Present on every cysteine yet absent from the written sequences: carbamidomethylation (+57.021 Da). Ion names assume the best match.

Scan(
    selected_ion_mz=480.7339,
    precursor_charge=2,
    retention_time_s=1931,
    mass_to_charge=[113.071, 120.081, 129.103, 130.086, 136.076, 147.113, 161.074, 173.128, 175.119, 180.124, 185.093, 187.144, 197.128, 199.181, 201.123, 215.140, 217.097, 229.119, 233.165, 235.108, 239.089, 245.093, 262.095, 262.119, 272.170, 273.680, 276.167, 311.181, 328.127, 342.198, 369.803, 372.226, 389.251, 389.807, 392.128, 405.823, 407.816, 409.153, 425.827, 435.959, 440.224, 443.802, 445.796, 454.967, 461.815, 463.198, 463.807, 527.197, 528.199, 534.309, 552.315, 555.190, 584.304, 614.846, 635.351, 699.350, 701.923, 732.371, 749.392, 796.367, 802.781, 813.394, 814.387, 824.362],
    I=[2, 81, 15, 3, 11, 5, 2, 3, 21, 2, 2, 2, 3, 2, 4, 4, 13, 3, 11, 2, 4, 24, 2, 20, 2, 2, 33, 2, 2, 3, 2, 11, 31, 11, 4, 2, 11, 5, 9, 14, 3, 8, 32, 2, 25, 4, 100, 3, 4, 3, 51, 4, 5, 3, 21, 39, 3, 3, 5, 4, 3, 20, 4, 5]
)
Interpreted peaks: 175.119 is y(1), 276.167 is y(2), 389.251 is y(3), 552.315 is y(4), 699.350 is y(5), 813.394 is y(6), 262.119 is b(2), 409.153 is b(3), 372.226 is y(3)-NH3, 534.309 is y(4)-H2O, 635.351 is y(5)-CH4SO, 749.392 is y(6)-CH4SO, 796.367 is y(6)-NH3, 245.093 is b(2)-NH3, 392.128 is b(3)-NH3, 555.190 is b(4)-NH3, 187.144 is int LT-CO, 197.128 is int LT-H2O, 215.140 is int LT, 120.081 is imm(F), 136.076 is imm(Y)
Leading candidate: FNM[Oxidation]YLTR [99%]
Modifications: oxidation on M3
Chemical formula: C43H65N11O12S
Calculated mass: 959.4535 Da
Precursor neutral mass: 959.453 Da
Stretches of unproven order: none

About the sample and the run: The analysed material came from Homo sapiens. Fragmentation by HCD.